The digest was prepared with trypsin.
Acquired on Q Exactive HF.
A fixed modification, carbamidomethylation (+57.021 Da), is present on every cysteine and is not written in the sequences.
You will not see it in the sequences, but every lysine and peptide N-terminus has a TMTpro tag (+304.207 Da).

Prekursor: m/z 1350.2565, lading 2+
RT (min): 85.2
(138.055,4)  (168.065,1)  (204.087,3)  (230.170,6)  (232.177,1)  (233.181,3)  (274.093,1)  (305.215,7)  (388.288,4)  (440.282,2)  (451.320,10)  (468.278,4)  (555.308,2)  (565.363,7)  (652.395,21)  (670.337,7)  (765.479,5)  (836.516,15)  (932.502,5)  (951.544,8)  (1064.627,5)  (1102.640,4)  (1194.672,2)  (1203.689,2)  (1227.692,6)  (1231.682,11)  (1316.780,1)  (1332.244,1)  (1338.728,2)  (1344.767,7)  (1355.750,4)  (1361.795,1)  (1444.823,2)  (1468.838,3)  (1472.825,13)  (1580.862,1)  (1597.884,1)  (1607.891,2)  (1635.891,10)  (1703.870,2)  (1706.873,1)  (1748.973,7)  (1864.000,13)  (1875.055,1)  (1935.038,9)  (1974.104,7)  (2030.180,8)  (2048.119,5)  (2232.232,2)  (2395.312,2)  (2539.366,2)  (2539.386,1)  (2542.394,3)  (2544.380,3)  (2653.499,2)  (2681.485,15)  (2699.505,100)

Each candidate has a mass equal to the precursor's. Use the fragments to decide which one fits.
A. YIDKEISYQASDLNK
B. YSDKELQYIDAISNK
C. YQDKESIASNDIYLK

Answer: B, YSDKELQYIDAISNK. The counts of b and y ions that match are 6 for A, 26 for B and 5 for C.

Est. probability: 99%
Marked peaks:
y1 451.32
y2 565.36
y3 652.40
y4 765.48
y5 836.52
y6 951.54
y7 1064.63
y8 1227.69
y9 1355.75
y10 1468.84
y11 1597.88
y12 2030.18
y14 2232.23
b1 468.28
b2 555.31
b3 670.34
b4 1102.64
b5 1231.68
b6 1344.77
b7 1472.83
b8 1635.89
b9 1748.97
b10 1864.00
b10++ 932.50
b11 1935.04
b12 2048.12
y9-NH3 1338.73
y11-NH3 1580.86
a1 440.28
a5 1203.69
a6 1316.78
a7 1444.82
a8 1607.89
prec 2699.51
tag ion 305.22